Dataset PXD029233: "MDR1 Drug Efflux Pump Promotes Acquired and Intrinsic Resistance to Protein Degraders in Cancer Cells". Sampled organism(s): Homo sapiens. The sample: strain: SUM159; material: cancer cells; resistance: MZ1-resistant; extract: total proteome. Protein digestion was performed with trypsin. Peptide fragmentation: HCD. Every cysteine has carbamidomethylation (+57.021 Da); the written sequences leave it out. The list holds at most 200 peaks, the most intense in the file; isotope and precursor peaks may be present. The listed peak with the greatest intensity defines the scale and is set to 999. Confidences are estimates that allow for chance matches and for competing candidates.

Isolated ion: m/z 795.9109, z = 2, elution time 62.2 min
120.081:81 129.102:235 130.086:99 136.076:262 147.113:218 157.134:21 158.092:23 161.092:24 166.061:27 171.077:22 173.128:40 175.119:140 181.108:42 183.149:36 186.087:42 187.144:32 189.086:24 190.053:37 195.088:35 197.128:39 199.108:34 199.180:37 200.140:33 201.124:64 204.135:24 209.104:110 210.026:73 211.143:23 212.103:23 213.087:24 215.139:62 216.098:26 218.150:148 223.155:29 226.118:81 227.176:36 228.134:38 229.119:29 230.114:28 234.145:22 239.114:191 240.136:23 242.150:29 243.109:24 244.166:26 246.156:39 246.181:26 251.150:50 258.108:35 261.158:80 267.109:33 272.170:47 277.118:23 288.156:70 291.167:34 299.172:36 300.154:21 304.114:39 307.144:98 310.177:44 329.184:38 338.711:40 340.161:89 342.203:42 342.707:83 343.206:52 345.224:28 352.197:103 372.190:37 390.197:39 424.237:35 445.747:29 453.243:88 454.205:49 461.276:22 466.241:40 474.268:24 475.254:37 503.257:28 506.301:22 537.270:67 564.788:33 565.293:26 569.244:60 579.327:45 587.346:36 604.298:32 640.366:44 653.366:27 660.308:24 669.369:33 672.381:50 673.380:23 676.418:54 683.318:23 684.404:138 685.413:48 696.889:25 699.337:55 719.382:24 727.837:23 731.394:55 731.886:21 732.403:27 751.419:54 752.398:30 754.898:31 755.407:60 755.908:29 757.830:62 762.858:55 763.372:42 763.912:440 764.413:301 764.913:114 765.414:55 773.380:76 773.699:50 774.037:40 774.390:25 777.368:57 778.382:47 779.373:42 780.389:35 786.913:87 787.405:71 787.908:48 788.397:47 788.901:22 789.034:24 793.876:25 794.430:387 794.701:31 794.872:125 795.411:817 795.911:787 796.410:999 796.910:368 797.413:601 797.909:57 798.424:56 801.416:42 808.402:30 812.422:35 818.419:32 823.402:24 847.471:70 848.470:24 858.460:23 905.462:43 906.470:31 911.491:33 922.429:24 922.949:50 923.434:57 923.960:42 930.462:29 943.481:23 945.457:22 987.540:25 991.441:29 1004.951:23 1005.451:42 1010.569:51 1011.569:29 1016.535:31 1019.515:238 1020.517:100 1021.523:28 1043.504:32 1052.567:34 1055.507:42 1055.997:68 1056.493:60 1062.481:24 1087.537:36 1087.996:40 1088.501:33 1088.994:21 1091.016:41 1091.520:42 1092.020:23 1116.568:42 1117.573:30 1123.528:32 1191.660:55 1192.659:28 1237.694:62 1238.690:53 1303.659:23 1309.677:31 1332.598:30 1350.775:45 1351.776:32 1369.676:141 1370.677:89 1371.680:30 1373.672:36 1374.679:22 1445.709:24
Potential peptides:
* ERNM[+15.9949]LLTLEQEAK (confidence 0.90)
PTMs: oxidation on M4; Molecular formula: C66H115N19O24S; Monoisotopic mass: 1589.8083 Da; Precursor error: -0.7 ppm; Explained intensity: 36%; Protein's organism: Homo sapiens; Measured neutral mass: 1589.807 Da; Residues the ladder does not order: R2-L5, T7-L8, Q10-E11
Ions assigned: 129.102 y1-H2O | 130.086 y1-NH3 | 147.113 y1 | 200.140 y2-H2O | 201.124 y2-NH3 | 218.150 y2 | 329.184 y3-H2O | 475.254 y4 | 604.298 y5 | 660.308 b5 | 731.394 y12++ | 763.912 parent-CH4SO++ | 764.413 parent-CH4SO++ isotope | 764.913 parent-CH4SO++ 2nd isotope | 765.414 parent-CH4SO++ 3rd isotope | 786.913 parent-H2O++ | 795.911 parent++ | 796.410 parent++ isotope | 796.910 parent++ 2nd isotope | 797.413 parent++ 3rd isotope | 818.419 y7 | 987.540 b8 | 1052.567 b9-CH4SO | 1116.568 b9 | 1117.573 b9 isotope | 1309.677 b11-CH4SO | 1373.672 b11 | 1374.679 b11 isotope